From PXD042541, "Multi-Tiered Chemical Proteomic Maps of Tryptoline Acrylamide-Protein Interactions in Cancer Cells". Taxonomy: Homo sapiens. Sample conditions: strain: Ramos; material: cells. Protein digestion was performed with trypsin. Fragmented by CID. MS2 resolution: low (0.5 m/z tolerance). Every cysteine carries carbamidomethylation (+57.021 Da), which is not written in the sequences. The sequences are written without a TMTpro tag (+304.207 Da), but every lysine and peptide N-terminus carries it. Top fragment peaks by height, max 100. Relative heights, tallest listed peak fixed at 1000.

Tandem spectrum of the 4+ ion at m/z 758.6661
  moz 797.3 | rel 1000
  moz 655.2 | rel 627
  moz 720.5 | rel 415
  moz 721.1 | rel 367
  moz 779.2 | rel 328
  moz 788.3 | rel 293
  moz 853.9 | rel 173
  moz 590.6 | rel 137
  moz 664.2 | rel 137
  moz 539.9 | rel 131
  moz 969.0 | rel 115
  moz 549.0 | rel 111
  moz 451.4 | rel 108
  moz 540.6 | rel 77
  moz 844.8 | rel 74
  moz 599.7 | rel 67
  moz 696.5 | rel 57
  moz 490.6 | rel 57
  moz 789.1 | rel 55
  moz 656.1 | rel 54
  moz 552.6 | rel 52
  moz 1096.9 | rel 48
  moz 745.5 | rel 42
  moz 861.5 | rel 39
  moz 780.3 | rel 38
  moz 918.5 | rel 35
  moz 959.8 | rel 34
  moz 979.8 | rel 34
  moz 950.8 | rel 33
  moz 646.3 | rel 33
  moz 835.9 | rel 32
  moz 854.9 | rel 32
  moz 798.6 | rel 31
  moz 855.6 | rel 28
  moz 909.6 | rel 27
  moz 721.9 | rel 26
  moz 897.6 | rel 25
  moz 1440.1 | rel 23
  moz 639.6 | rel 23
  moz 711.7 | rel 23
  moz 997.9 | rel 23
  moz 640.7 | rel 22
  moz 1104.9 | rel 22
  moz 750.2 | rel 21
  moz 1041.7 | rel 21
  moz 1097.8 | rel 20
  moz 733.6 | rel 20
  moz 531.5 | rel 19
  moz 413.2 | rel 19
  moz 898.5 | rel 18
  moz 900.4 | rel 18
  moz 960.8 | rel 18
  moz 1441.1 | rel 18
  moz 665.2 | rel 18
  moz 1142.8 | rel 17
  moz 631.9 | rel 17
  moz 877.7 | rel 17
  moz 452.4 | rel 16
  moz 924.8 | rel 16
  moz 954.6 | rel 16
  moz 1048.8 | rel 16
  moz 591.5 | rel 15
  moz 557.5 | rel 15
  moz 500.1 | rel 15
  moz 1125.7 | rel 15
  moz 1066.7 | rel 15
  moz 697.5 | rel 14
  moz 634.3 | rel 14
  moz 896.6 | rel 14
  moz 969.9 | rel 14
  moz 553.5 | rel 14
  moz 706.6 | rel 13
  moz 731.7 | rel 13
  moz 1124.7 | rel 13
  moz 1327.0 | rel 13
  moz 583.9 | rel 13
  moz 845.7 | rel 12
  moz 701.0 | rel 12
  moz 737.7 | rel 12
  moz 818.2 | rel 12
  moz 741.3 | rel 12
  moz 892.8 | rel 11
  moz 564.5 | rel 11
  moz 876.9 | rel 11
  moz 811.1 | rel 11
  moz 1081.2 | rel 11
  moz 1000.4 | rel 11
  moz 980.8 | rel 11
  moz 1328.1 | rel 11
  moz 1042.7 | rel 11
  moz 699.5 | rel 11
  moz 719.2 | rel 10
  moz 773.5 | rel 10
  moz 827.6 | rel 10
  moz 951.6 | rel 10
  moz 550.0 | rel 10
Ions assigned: {"y1 +K": 451.4, "y2 +T": 552.6, "y3 +S": 639.6, "y4 +G": 696.5, "y12²⁺": 797.3, "y13²⁺ +I": 853.9, "y15²⁺ +TE": 969.0, "b6": 997.9, "b7 +V": 1096.9, "b7²⁺": 549.0, "b9²⁺ +TE": 664.2, "b10²⁺ +I": 720.5, "b17²⁺": 1104.9, "y12-H2O²⁺": 788.3, "a3": 590.6, "y1 isotope": 452.4, "y2 isotope": 553.5, "y4 isotope": 697.5, "b7 isotope": 1097.8}
Sequence: LISDYTVTEIPDTINDLQGSTK - 0.99
Calculated monoisotopic mass: 3030.6258 Da; Intensity explained: 47%; Bond coverage: 9 of 21; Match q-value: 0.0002; Protein match: Germinal-center associated nuclear protein (MCM3AP, O60318); Taxon: Homo sapiens; Residues whose order the peaks leave open: L1-T6, T8-E9, P11-L17